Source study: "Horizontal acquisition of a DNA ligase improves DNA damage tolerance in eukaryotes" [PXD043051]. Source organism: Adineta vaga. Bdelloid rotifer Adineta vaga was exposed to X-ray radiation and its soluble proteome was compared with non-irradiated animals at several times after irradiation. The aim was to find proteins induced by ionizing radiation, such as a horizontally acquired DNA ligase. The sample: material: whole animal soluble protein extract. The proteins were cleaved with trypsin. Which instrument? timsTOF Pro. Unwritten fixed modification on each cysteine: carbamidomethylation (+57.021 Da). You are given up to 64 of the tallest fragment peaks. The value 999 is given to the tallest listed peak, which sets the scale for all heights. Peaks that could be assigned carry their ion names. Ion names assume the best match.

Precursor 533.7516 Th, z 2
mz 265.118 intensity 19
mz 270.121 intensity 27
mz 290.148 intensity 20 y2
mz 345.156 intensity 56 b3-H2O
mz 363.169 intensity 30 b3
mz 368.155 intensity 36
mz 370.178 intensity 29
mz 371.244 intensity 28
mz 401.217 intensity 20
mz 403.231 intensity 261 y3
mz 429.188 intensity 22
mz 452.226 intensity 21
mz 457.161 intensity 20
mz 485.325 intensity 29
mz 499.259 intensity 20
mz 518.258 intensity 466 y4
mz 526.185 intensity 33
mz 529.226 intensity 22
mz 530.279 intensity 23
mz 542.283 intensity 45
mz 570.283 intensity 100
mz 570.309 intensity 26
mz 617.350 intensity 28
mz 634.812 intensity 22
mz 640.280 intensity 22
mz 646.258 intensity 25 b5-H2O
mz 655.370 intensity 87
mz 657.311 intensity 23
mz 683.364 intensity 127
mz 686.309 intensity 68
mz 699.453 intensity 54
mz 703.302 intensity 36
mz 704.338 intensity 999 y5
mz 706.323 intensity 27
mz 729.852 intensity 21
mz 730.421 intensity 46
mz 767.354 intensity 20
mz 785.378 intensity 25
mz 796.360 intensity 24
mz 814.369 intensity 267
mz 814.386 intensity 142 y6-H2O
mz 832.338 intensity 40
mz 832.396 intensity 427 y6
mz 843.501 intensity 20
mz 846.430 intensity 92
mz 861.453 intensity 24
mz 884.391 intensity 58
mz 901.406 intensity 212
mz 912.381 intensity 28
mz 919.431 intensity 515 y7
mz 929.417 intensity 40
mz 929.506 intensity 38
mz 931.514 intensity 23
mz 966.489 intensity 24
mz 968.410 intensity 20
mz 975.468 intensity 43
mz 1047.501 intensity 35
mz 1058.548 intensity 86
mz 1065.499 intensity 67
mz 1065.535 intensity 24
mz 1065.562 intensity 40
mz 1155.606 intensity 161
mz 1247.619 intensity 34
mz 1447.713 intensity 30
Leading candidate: FSQWDLDR
Estimated probability: 0.99
Explained intensity: 54%
Bond coverage: 6 of 7
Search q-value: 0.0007
Residues whose order the peaks leave open: D7-R8